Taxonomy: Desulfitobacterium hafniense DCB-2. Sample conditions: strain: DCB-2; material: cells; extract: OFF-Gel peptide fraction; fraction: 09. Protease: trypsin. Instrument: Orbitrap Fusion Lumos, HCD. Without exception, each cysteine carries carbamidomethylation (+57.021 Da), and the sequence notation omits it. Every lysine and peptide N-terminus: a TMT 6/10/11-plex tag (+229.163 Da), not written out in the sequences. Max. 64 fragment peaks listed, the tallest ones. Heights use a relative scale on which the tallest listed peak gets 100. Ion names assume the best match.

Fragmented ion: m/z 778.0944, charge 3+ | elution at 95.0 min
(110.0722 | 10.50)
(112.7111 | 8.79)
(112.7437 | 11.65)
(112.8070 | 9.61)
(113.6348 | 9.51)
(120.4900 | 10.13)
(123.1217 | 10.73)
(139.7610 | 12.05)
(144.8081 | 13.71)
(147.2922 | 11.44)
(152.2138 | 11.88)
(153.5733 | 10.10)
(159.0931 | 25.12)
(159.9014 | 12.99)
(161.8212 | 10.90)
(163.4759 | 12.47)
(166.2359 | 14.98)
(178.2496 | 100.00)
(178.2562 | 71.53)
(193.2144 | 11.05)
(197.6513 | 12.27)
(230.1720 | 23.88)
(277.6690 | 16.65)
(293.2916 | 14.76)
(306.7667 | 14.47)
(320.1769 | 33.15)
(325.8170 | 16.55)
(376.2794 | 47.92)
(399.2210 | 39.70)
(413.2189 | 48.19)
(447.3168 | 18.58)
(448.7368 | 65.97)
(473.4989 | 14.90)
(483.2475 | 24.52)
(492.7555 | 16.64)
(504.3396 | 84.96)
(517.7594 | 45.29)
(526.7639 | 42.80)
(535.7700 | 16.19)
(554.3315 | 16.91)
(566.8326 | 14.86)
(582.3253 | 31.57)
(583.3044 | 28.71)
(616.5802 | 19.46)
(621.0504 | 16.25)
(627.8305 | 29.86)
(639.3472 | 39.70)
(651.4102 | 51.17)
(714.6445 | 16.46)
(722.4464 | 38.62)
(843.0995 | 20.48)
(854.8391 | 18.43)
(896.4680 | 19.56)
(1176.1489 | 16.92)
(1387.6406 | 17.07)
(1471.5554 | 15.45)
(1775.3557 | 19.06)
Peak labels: H immonium 110.0722, W immonium 159.0931, intact tag 230.1720, b5 2+ 320.1769, y1 376.2794, b6 2+ 413.2189, y2 447.3168, b7 2+ 448.7368, b8-H2O 2+ 483.2475, y3 504.3396, b9-H2O 2+ 526.7639, b9 2+ 535.7700, a4 554.3315, b4 582.3253, b10-H2O 2+ 583.3044, b11 2+ 627.8305, b5 639.3472, y4 651.4102, y5 722.4464, b7 896.4680
Peptide call: AGSHGWASSLALDQAFGAK [secure, 99%]
Mods: only the fixed ones
Monoisotopic mass: 2331.2377 Da
Mass error: +10.1 ppm
Explained intensity: 49%
Cleavages seen: 11 of 18
Protein's organism: Desulfitobacterium hafniense
Precursor neutral mass: 2331.261 Da
Order not fixed by the main ion series: A1-H4, L10-A11, L12-Q14